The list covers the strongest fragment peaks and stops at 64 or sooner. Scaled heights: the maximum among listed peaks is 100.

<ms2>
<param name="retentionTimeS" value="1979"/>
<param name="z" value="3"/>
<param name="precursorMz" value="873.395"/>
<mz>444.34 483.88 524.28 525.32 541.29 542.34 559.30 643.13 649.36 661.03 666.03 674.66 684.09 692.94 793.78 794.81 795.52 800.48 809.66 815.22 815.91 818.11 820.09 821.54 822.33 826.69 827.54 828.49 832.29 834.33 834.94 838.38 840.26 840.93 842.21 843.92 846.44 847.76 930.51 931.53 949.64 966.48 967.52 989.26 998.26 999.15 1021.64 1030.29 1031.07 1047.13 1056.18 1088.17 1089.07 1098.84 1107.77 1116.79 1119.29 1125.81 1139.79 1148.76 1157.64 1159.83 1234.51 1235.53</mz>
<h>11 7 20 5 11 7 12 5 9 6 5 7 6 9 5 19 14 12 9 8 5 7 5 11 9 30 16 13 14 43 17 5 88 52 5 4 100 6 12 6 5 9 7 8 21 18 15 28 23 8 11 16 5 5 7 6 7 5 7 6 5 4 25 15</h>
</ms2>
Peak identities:
m/z 444.34: y3 +RLR
m/z 559.30: y4 +D
m/z 966.48: y7 +YED
m/z 483.88: y7++
m/z 692.94: y10++ +RM[Oxidation]D
m/z 832.29: y12++ +YD
m/z 649.36: b3 +[iTRAQ8plex]-SQE
m/z 1234.51: b8
m/z 826.69: b11++ +RM[Oxidation]D
m/z 1030.29: b14++ +YED
m/z 1088.17: b15++ +D
m/z 1021.64: b14-H2O++
m/z 541.29: y4-H2O or y8++
m/z 967.52: y7 13C
m/z 1235.53: b8 13C
Likeliest peptide: [iTRAQ8plex]-SQESGYYDRM[Oxidation]DYEDDRLR
Estimated confidence: very high, 99%
Elemental formula: C102[13C]7H164N31[15N]O41S | Monoisotopic mass: 2617.1658 Da | Explained intensity: 24% | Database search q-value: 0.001 | Measured neutral mass: 2617.163 Da

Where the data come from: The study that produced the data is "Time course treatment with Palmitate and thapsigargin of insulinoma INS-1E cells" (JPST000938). This one is from Rattus rattus. Protease: trypsin. For these measurements the instrument was LTQ Orbitrap Velos and fragmentation was done by CID. Fragment masses are of low resolution, good to about 0.5 m/z.